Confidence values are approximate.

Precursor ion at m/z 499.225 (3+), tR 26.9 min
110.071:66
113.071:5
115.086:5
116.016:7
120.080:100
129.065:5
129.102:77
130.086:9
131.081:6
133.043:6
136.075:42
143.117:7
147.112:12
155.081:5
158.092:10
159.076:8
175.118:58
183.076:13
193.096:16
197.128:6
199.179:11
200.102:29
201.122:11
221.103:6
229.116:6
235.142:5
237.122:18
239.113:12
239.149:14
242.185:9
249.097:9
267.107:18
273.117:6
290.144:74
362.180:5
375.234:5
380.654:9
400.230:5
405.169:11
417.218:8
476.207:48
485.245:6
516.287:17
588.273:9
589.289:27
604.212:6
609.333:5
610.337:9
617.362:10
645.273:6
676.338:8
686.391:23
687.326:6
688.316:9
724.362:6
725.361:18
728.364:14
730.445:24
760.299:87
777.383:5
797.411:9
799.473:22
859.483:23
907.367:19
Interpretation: VRD(+57.02)GC(+57.02)DFIADDR (prob. 60%); (+57.02)-VRDGC(+57.02)DFIADDR (prob. 10%); anything else (prob. 30%)
Precursor neutral mass: 1494.653 Da
Explained peaks for the first candidate:
110.071:66 = unassigned
113.071:5 = unassigned
115.086:5 = unassigned
116.016:7 = unassigned
120.080:100 = b2-NH3++
129.065:5 = unassigned
129.102:77 = unassigned
130.086:9 = unassigned
131.081:6 = unassigned
133.043:6 = immonium C(cam)
136.075:42 = unassigned
143.117:7 = unassigned
147.112:12 = unassigned
155.081:5 = unassigned
158.092:10 = y1-NH3+
159.076:8 = unassigned
175.118:58 = y1+
183.076:13 = unassigned
193.096:16 = unassigned
197.128:6 = unassigned
199.179:11 = unassigned
200.102:29 = unassigned
201.122:11 = unassigned
221.103:6 = unassigned
229.116:6 = unassigned
235.142:5 = unassigned
237.122:18 = unassigned
239.113:12 = unassigned
239.149:14 = b2-NH3+
242.185:9 = unassigned
249.097:9 = unassigned
267.107:18 = unassigned
273.117:6 = y2-NH3+
290.144:74 = y2+
362.180:5 = unassigned
375.234:5 = unassigned
380.654:9 = b6++
400.230:5 = a3+
405.169:11 = y3+
417.218:8 = unassigned
476.207:48 = y4+
485.245:6 = b4+
516.287:17 = unassigned
588.273:9 = unassigned
589.289:27 = y5+
604.212:6 = unassigned
609.333:5 = unassigned
610.337:9 = unassigned
617.362:10 = unassigned
645.273:6 = b5+
676.338:8 = unassigned
686.391:23 = unassigned
687.326:6 = unassigned
688.316:9 = unassigned
724.362:6 = unassigned
725.361:18 = unassigned
728.364:14 = unassigned
730.445:24 = unassigned
760.299:87 = b6+
777.383:5 = unassigned
797.411:9 = unassigned
799.473:22 = unassigned
859.483:23 = unassigned
907.367:19 = b7+

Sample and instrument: The analysed material came from Phaeodactylum tricornutum. Recorded for this sample: material: cells. Digested with trypsin. Spectrometer: Q Exactive Plus.